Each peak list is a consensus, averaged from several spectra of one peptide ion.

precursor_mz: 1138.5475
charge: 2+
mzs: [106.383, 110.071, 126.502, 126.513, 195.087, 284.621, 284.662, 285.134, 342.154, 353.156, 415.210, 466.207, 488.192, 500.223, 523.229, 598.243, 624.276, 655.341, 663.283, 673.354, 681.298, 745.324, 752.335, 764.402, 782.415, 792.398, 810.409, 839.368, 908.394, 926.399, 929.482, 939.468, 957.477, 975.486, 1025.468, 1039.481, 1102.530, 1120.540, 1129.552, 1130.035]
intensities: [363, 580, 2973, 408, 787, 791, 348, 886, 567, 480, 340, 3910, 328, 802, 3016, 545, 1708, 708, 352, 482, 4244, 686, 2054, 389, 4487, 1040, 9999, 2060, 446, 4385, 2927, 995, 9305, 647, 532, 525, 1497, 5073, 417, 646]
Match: RQTLGQHDFSAGEGLYTHMK, probability 60%
Labelled peaks: {"immonium H": 110.071, "y3": 415.210, "y6": 792.398, "parent-H2O++": 1129.552, "parent-NH3++": 1130.035}

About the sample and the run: The sample was prepared from Escherichia coli. The fragmentation method was HCD.